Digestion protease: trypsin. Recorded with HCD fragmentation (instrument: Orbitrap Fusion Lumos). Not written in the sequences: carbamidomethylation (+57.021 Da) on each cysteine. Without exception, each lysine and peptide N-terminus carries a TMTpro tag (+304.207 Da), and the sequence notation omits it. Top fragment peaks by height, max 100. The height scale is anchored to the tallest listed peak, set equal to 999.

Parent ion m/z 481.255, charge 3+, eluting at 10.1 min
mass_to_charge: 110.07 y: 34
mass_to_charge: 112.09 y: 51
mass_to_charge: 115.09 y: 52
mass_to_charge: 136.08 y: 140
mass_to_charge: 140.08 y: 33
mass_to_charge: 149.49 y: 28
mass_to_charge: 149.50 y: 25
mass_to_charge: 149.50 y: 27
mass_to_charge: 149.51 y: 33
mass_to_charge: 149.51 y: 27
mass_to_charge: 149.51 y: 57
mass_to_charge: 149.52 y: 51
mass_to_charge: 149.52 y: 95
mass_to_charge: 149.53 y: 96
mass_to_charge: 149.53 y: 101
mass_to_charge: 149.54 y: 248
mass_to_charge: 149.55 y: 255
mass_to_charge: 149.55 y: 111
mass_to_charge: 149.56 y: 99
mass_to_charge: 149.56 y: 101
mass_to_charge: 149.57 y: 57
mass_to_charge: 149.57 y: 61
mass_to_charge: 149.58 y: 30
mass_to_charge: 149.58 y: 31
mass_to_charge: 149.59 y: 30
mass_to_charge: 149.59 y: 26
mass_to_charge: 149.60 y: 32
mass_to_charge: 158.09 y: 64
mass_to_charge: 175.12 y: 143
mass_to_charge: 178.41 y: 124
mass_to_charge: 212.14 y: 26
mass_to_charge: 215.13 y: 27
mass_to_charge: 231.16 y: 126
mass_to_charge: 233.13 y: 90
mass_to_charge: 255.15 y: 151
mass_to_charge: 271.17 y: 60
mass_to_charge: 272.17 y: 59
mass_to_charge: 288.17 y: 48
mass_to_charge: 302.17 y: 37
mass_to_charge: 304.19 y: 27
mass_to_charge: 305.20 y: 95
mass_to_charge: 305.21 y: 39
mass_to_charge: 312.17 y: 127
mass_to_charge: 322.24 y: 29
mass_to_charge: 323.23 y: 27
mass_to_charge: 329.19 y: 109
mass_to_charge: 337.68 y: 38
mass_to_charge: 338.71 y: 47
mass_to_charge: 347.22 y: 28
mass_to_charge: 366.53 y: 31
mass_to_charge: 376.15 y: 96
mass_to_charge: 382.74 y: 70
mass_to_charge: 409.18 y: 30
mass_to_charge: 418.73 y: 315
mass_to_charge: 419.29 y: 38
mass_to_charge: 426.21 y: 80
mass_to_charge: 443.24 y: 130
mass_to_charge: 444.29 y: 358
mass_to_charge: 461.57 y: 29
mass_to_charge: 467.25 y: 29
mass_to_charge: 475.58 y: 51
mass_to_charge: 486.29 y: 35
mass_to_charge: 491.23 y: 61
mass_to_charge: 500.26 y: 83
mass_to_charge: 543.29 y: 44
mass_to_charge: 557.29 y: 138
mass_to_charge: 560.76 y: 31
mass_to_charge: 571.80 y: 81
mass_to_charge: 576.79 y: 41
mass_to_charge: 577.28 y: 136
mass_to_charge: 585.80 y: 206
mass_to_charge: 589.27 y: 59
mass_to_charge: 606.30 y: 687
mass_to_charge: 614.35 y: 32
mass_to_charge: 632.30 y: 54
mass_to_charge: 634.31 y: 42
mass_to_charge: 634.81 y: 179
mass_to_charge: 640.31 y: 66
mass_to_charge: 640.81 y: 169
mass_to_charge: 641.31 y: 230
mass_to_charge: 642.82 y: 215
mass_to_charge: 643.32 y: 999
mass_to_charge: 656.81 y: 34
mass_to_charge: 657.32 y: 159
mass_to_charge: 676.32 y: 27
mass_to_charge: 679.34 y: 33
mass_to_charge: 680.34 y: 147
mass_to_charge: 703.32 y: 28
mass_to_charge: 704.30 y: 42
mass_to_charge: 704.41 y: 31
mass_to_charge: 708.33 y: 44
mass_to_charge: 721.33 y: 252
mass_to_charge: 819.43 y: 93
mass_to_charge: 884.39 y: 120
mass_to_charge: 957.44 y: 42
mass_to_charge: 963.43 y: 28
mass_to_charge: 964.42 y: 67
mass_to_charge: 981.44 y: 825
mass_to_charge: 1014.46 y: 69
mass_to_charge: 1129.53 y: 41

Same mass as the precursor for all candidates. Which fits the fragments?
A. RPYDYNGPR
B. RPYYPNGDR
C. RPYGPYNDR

Option A, RPYDYNGPR.

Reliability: 99%
Identified fragments: y1 175.12; y2 272.17; y3 329.19; y4 443.24; y5 606.30; y6 721.33; y7 884.39; y8 981.44; y8++ 491.23; b1++ 231.16; b4++ 418.73; b5++ 500.26; b6++ 557.29; b7++ 585.80; y1-NH3 158.09; y2-NH3 255.15; y3-NH3 312.17; y4-NH3 426.21; y5-NH3 589.27; y6-H2O 703.32; y6-NH3 704.30; y8-H2O 963.43; y8-NH3 964.42; b2-NH3++ 271.17; b3-NH3 704.41; b4-NH3 819.43; b7-H2O++ 576.79; b7-NH3++ 577.28; prec-NH3+++ 475.58; internal-PYD 376.15; R-NH3 immonium 112.09; Y immonium 136.08; tag ion 305.21